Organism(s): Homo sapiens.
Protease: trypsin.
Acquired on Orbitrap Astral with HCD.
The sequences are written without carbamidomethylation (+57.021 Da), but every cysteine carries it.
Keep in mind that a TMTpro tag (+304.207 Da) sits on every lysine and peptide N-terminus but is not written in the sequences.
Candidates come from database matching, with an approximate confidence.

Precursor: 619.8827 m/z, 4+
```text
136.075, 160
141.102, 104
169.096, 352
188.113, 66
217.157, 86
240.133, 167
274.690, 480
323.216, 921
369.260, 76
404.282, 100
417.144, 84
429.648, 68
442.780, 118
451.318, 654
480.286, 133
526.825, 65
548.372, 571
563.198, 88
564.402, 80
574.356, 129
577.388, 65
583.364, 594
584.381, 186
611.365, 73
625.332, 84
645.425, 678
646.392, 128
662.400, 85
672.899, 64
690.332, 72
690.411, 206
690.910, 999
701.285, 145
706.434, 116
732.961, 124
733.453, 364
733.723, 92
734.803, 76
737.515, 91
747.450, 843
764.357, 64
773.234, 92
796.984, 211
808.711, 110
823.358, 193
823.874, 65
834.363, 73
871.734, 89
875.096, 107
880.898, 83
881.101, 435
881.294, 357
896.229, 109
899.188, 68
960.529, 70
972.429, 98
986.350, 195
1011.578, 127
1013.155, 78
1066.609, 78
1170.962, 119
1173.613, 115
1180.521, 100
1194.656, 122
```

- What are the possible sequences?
  KPMSLASGLVPAAPPK (0.99)

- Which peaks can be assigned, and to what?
  y1 (451.318), y2 (548.372), y2++ (274.690), y3 (645.425), y3++ (323.216), y6++ (442.780), b1 (737.515), b1++ (369.260), b4++ (526.825), b5++ (583.364), b7++ (662.400), b8++ (690.910), b9++ (747.450), b10++ (796.984), b5-H2O++ (574.356), internal-PA-CO (141.102), internal-PA (169.096), internal-PAA (240.133)

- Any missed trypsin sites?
  The peptide contains none.

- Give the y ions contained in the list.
  y1, y2, y3 and y6.

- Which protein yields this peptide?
  Microtubule-associated protein 4 (MAP4, P27816), residues 739 to 754.

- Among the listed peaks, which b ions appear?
  b1, b4, b5, b7, b8, b9 and b10.